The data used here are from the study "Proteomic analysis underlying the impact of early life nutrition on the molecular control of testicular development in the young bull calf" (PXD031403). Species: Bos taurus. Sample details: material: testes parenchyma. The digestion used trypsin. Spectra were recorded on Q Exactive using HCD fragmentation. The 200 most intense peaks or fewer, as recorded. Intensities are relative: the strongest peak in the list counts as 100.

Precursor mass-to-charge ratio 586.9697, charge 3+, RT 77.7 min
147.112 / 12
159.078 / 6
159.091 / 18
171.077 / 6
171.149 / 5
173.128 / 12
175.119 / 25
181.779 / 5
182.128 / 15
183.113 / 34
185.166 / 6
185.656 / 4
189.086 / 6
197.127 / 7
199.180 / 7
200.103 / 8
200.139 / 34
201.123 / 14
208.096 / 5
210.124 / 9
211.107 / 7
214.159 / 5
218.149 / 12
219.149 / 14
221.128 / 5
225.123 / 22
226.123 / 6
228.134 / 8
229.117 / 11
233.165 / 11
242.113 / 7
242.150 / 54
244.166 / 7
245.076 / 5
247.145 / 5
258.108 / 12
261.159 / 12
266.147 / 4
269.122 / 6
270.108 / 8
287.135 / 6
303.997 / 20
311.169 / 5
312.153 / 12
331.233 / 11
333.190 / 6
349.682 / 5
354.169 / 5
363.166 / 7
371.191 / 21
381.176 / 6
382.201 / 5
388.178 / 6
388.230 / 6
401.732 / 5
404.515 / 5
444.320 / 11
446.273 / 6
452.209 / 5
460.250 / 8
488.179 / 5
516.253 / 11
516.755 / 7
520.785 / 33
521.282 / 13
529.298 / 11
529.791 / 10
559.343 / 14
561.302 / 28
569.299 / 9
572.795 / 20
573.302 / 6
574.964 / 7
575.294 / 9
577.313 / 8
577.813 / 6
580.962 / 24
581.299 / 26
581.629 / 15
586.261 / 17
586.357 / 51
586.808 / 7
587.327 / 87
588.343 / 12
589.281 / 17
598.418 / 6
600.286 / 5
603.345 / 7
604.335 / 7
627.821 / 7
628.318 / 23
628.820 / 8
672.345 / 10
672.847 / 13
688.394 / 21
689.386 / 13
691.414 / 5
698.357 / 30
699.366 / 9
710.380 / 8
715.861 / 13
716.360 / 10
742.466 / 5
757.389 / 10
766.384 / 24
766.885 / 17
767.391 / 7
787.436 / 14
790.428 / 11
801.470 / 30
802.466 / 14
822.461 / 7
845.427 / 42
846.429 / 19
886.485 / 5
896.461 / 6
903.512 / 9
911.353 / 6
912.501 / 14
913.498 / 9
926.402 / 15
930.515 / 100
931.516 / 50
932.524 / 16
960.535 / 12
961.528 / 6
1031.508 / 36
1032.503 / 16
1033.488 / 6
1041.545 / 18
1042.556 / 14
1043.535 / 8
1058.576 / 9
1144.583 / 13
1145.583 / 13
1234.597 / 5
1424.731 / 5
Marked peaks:
m/z 175.119: y1 +R
m/z 460.250: y4 +GLD
m/z 561.302: y5 +T
m/z 698.357: y6 +H
m/z 349.682: y6(2+)
m/z 845.427: y7 +F
m/z 1031.508: y8 +W
m/z 516.253: y8(2+)
m/z 1144.583: y9 +L
m/z 572.795: y9(2+)
m/z 672.345: y11(2+) +AQ
m/z 715.861: y12(2+) +S
m/z 766.384: y13(2+) +T
m/z 228.134: b2 +QV
m/z 627.821: y10-H2O(2+)
m/z 628.318: y10-NH3(2+)
m/z 757.389: y13-H2O(2+)
m/z 210.124: b2-H2O
m/z 211.107: b2-NH3
m/z 311.169: b3-H2O
m/z 312.153: b3-NH3
m/z 710.380: b7-H2O
m/z 896.461: b8-H2O
m/z 1043.535: b9-H2O
m/z 200.139: a2
m/z 580.962: prec-H2O(3+)
m/z 269.122: internal-SAQ-H2O
m/z 287.135: internal-SAQ
m/z 575.294: internal-QLWF
m/z 159.091: imm(W)
m/z 516.755: y8(2+) isotope
m/z 573.302: y9(2+) isotope
m/z 581.299: prec-H2O(3+) isotope
m/z 581.629: prec-H2O(3+) 2nd isotope
m/z 628.820: y10-NH3(2+) isotope
m/z 672.847: y11(2+) isotope
m/z 699.366: y6 isotope
m/z 716.360: y12(2+) isotope
m/z 766.885: y13(2+) isotope
m/z 767.391: y13(2+) 2nd isotope
m/z 846.429: y7 isotope
m/z 1032.503: y8 isotope
m/z 1145.583: y9 isotope
Call: QVTSAQLWFHTGLDR
Estimated confidence: 99%
Monoisotopic mass: 1757.8849 Da
Error: +1.3 ppm
Matched intensity: 34%
Cleavages seen: 10 of 14
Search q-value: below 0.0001
Protein: Inhibin alpha chain (INHA, P07994)
Protein's organism: Bos taurus
Observed mass: 1757.887 Da